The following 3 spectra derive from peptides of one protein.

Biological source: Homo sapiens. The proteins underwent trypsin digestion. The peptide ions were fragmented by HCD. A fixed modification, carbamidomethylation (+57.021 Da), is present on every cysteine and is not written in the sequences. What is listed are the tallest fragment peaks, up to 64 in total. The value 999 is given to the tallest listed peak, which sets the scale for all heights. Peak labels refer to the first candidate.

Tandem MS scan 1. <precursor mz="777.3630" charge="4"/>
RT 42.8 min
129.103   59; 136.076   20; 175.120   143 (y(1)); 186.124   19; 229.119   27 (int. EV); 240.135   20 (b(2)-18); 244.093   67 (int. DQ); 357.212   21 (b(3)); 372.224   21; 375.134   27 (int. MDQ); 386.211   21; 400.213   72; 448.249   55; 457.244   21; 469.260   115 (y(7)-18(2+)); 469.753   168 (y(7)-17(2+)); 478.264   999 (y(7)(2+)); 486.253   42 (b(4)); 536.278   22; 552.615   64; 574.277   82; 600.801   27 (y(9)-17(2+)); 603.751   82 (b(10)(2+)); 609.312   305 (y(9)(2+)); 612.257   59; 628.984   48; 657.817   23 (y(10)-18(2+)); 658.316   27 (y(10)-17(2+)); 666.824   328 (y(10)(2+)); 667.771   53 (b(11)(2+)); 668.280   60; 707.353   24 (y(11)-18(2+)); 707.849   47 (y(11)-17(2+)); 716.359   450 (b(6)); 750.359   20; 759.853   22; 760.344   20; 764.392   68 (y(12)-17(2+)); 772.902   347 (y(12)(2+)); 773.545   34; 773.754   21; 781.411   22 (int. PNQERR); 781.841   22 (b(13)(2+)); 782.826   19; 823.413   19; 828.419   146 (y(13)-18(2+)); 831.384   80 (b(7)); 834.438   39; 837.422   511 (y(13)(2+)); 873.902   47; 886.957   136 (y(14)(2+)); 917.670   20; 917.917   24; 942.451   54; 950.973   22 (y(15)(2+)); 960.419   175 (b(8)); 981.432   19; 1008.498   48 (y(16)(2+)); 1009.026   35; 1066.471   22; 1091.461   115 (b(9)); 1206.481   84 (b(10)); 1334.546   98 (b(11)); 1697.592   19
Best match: KEVEETDEMDQVELVDFDPNQERRR
Confidence in the match: 90%

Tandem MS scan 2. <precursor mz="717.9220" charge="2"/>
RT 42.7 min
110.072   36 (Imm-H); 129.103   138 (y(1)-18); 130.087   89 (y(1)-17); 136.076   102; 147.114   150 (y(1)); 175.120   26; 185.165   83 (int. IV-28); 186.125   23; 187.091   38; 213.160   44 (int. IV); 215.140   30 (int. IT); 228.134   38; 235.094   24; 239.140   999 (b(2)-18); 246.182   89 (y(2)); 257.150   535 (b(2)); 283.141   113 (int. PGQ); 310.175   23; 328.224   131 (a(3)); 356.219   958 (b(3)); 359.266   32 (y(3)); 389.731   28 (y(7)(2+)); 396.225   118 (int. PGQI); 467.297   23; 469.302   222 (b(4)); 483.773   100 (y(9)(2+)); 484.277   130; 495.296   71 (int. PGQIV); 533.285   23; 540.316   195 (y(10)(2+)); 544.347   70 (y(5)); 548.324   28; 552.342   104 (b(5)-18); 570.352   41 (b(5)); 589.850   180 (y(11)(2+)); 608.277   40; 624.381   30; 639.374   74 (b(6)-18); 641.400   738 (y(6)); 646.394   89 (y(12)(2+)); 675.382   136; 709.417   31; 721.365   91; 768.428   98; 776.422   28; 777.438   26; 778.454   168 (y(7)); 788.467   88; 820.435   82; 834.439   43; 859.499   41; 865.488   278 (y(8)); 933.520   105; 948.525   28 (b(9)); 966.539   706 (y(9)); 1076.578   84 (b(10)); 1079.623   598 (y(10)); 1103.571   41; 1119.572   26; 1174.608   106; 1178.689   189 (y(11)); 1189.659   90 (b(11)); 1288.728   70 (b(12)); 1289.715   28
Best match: [Acetyl]-TIVITSHPGQIVK
Confidence in the match: 99%

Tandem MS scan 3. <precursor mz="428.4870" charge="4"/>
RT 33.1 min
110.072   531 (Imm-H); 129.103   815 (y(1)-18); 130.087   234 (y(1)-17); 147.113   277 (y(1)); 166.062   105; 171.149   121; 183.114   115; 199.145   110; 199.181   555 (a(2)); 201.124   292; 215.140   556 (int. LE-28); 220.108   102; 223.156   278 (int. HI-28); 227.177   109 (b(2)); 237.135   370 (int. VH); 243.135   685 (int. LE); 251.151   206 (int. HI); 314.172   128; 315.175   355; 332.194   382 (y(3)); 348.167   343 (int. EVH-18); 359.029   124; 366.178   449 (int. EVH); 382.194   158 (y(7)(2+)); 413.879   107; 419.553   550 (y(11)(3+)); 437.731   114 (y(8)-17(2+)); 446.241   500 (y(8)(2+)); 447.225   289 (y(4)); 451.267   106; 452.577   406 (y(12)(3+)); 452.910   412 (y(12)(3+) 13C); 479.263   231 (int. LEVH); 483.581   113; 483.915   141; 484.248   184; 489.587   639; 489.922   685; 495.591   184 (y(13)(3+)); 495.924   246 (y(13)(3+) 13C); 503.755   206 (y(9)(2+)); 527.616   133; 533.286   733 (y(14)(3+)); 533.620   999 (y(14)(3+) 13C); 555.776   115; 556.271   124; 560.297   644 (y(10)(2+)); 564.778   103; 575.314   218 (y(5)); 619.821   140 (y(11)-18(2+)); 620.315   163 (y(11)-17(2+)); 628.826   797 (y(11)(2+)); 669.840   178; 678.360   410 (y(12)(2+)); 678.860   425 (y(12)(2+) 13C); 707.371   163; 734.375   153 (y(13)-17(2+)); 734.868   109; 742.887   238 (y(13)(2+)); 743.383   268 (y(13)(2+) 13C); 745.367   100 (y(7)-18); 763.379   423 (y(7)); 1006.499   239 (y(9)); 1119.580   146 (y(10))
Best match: ILEVHIDKGMKDGQK
Confidence in the match: 98%

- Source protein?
  DnaJ homolog subfamily A member 1 (DNAJA1, P31689).

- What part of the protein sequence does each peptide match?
  ILEVHIDKGMKDGQK (207-221), TIVITSHPGQIVK (284-296), KEVEETDEMDQVELVDFDPNQERRR (350-374).

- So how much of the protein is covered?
  Of 397 residues, they cover 53 (13%).